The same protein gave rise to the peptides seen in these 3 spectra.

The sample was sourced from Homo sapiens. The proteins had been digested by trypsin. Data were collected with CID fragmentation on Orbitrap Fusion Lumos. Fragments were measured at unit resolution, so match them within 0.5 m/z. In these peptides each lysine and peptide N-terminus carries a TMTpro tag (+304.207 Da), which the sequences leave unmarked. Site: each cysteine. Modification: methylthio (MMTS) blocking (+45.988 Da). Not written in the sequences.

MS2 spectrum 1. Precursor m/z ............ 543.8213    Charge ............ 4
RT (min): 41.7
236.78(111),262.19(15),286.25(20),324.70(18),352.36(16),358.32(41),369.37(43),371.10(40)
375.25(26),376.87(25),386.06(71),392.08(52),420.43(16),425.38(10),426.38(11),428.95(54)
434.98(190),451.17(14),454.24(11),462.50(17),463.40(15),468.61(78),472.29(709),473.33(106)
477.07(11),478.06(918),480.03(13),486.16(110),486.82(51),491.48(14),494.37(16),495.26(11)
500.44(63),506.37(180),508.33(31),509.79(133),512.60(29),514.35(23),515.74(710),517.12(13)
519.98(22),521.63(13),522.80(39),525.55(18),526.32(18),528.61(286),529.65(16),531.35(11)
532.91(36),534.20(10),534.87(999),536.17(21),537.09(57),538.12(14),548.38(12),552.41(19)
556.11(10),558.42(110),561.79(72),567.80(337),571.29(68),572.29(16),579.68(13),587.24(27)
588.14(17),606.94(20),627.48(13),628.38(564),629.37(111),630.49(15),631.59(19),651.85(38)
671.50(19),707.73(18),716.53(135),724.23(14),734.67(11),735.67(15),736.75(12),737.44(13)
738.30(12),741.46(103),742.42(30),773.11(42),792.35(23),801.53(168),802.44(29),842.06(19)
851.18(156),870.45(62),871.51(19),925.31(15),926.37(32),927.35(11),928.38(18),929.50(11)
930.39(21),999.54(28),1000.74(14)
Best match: KPHTTEEIGVPISR
Confidence: 0.99
Peak annotations:
236.78  y4++
286.25  y5++
369.37  b1++
375.25  y3
472.29  y4
473.33  y4 iso1
478.06  b7+++
486.16  b3++
500.44  y9++
515.74  b8+++
534.87  b9+++
567.80  b10+++
571.29  y5
572.29  y5 iso1
628.38  y6
629.37  y6 iso1
651.85  b6++
716.53  b7++
741.46  y7
742.42  y7 iso1
773.11  b8++
801.53  b9++
851.18  b10++
870.45  y8
871.51  y8 iso1

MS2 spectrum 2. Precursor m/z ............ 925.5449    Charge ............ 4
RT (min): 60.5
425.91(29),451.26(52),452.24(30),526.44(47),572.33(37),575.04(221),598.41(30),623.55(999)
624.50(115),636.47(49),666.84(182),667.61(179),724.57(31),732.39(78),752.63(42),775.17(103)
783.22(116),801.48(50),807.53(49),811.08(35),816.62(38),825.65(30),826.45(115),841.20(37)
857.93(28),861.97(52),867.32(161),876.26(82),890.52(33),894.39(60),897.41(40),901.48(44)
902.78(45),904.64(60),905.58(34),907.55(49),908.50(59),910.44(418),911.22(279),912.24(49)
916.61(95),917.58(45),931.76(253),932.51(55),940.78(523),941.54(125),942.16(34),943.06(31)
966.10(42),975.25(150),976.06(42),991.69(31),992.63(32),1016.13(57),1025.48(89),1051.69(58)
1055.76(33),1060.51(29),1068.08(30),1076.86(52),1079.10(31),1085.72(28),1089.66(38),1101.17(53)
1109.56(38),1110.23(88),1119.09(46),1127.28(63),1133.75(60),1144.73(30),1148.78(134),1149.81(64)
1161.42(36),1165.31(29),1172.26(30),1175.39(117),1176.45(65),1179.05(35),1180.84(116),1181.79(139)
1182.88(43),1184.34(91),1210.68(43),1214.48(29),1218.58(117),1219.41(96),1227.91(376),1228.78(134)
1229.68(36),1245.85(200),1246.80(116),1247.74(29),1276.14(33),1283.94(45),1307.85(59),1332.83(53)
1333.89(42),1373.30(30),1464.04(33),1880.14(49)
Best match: LKSPVLSNTTTEPASTMSPPPAKK
Confidence: 0.99
Peak annotations:
451.26  y1
575.04  y5++
623.55  y6++
775.17  b9++
783.22  y9++
826.45  y10++
876.26  b11++
910.44  y12++
931.76  b12-H2O++
940.78  b12++
975.25  y13++
1025.48  y14++
1051.69  y4
1133.75  b5
1148.78  y5
1149.81  y5 iso1
1175.39  b17-H2O++ or y17-NH3++
1184.34  b17++
1227.91  b18++ or y6-H2O
1245.85  y6
1283.94  y19++
1332.83  y7
1464.04  y8
1880.14  b12

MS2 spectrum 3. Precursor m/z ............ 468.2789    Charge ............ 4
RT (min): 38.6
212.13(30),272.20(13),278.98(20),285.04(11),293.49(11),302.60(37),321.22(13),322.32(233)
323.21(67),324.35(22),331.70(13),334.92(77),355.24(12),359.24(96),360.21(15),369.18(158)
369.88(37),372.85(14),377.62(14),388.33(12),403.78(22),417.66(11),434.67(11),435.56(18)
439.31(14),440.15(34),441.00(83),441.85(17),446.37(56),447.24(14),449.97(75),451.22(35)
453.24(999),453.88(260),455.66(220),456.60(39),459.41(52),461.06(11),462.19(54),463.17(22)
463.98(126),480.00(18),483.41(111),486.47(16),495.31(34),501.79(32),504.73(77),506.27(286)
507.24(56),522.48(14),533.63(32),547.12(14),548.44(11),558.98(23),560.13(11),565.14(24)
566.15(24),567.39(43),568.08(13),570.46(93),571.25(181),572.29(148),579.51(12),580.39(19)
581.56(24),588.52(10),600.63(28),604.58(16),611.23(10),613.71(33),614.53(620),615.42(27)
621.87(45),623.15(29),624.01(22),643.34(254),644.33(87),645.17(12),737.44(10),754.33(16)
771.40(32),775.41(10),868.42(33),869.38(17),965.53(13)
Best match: KPAPPQHFSPR
Confidence: 0.99
Peak annotations:
322.32  y5++
359.24  y3
360.21  y3 iso1
369.18  b1++
453.24  b3++
455.66  b7+++
463.98  p-H2O++++
483.41  y8++
506.27  y4
507.24  y4 iso1
567.39  y10++
614.53  b6++
643.34  y5
644.33  y5 iso1
771.40  y6
868.42  y7
869.38  y7 iso1

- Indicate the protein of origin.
  Ubiquitin carboxyl-terminal hydrolase 36 (USP36, Q9P275).

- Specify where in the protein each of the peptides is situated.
  KPHTTEEIGVPISR (478-491), KPAPPQHFSPR (538-548), LKSPVLSNTTTEPASTMSPPPAKK (665-688).

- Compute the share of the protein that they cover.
  Out of 1123 residues, 49; that is 4%.